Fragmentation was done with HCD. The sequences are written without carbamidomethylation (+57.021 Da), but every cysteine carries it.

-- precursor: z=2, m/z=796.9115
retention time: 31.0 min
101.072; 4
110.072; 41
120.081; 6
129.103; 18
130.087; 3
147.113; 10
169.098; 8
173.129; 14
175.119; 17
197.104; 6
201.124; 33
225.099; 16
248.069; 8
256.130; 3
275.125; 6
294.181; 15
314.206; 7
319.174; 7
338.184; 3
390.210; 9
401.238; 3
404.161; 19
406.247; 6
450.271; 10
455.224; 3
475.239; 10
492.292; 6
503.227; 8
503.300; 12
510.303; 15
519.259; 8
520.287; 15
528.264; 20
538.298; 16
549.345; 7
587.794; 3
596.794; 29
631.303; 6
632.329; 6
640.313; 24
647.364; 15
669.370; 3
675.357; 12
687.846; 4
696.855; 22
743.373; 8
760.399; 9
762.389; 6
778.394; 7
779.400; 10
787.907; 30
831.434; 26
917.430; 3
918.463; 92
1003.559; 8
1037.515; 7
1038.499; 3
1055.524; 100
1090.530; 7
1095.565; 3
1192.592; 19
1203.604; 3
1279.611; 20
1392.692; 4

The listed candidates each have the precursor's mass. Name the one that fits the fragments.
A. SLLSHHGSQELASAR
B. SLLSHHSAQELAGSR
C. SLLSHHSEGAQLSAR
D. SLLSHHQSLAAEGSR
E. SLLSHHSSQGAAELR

Answer: B, SLLSHHSAQELAGSR. A count of matched b and y ions gives 15 for A, 24 for B, 17 for C, 17 for D and 17 for E.

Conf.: 0.99
Peak labels:
  101.072 Q immonium
  110.072 H immonium
  173.129 a2
  175.119 y1
  197.104 int SH-CO
  201.124 b2
  225.099 int SH
  275.125 int HH
  314.206 b3
  319.174 y3
  338.184 int LSH
  390.210 y4
  401.238 b4
  475.239 int LSHH
  503.300 y5
  510.303 a5
  519.259 y10-H2O^2
  520.287 b5-H2O
  528.264 y10^2
  538.298 b5
  587.794 y11-H2O^2
  596.794 y11^2
  631.303 y12-H2O^2
  632.329 y6
  640.313 y12^2
  647.364 a6
  675.357 b6
  687.846 y13-H2O^2
  696.855 y13^2
  743.373 y7-NH3
  760.399 y7
  762.389 b7
  787.907 precursor-H2O^2
  831.434 y8
  918.463 y9
  1037.515 y10-H2O
  1038.499 y10-NH3
  1055.524 y10
  1090.530 b10
  1192.592 y11
  1203.604 b11
  1279.611 y12
  1392.692 y13